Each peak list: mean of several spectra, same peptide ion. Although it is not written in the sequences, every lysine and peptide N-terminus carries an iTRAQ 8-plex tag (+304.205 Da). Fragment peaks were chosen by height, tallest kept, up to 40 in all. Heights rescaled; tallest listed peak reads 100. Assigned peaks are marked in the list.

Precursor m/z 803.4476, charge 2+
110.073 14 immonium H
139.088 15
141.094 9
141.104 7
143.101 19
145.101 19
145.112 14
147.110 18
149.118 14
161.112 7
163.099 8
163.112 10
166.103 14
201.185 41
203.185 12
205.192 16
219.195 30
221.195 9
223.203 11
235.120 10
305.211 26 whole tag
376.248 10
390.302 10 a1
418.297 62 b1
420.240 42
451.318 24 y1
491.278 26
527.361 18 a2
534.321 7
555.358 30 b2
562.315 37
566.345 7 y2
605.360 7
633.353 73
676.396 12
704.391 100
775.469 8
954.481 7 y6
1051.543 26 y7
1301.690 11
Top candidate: IHPGEAMDK
ID confidence: 99%
Competing matches: none
Modified residues: only the fixed ones | Molecular formula: C56[13C]14H116N18[15N]2O20S | Monoisotopic mass: 1604.8806 Da | Intensity explained: 27% | Protein: Glutamine synthetase (glnA, P0A9C5) | Location: 387-395

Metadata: organism=Escherichia coli. Tandem mass spectra were obtained by HCD.